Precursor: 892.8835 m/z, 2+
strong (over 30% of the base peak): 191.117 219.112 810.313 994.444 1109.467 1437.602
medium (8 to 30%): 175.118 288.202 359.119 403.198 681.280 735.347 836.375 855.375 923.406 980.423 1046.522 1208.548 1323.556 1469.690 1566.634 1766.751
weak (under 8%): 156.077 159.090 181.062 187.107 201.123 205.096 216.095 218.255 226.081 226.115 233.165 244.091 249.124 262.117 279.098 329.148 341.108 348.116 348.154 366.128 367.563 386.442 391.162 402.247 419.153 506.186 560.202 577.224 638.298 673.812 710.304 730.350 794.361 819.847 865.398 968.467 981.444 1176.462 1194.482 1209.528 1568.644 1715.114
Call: AFENDVDALC[Glutathione]NLR [good]
Elemental formula: C72H113N21O28S2; Calculated monoisotopic mass: 1783.7505 Da; Precursor mass error: +1.1 ppm; Intensity explained: 64%; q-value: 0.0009; Observed mass: 1783.752 Da; Residues the ladder does not order: A1-F2
Fragment annotation: 175.118: y1 +R, 288.202: y2 +L, 402.247: y3 +N, 810.313: y4 +C[Glutathione], 923.406: y5 +L, 994.444: y6 +A, 1109.467: y7 +D, 1208.548: y8 +V, 1323.556: y9 +D, 1437.602: y10 +N, 1566.634: y11 +E, 219.112: b2 +AF, 348.154: b3 +E, 577.224: b5 +ND, 710.304: y10-H2O 2+, 560.202: b5-NH3, 191.117: a2, 216.095: internal EN-CO, 226.081: internal EN-H2O, 244.091: internal EN, 341.108: internal END-H2O, 359.119: internal END, 391.162: internal FEN, 506.186: internal FEND

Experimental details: Sample species: Homo sapiens. Proteins were subjected to digestion with trypsin. The instrument was Q Exactive. The software merged each recognised isotope cluster into one peak at charge 1.